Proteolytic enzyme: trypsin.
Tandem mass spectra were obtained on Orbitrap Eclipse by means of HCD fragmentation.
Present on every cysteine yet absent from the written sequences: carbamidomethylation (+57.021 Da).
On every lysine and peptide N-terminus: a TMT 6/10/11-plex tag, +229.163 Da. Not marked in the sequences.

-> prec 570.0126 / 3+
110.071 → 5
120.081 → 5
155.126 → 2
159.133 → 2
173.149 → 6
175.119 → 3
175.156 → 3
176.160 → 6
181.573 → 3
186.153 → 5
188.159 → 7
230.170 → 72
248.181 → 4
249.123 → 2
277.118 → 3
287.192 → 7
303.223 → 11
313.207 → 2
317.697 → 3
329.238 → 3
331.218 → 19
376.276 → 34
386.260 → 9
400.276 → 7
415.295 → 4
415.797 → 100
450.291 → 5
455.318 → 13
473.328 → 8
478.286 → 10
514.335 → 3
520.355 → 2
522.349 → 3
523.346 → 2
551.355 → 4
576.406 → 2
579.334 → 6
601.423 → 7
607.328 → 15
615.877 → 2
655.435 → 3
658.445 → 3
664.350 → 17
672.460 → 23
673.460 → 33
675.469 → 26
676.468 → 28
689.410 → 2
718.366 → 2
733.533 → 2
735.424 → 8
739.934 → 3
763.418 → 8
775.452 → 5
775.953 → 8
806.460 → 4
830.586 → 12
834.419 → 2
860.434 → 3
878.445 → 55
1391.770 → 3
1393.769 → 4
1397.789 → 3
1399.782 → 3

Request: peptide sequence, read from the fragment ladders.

For precursor m/z 570.0126 and charge 3+: neutral mass 1707.016 Da.

y series, C-terminal residue first, counted from water plus a proton (19.018):
y1 376.276: +357.258 = K(+229.16)
y2 733.533: +357.257 = K(+229.16)
y3 830.586: +97.053 = P
Last y ion to whole peptide (MH+): 877.44 = an unassigned stretch

b series, N-terminal residue first, counted from a proton (1.007):
b1 331.218: +330.211 = T with the terminal +229.16
b2 478.286: +147.068 = F
b3 607.328: +129.042 = E
b4 664.350: +57.022 = G
b5 763.418: +99.068 = V
b6 878.445: +115.027 = D
MH+ - H2O - last b ion: 811.57 = an unassigned stretch

We match the spectrum to TFEGVDPKK, calculated mass 1707.018 Da.

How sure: 0.99
What each peak is: y1 +K = 376.276, y2 +K = 733.533, y3 +P = 830.586, y3++ = 415.797, y6++ +GVD = 551.355, y7++ +E = 615.877, y8++ +F = 689.410, b1 +T = 331.218, b2 +F = 478.286, b3 +E = 607.328, b4 +G = 664.350, b5 +V = 763.418, b6 +D = 878.445, y5-NH3++ = 514.335, b6-H2O = 860.434, a1 = 303.223, a2 = 450.291, a3 = 579.334, a5 = 735.424, int FE-CO = 249.123, int FE = 277.118, int PK = 455.318, F immonium = 120.081, tag ion = 230.170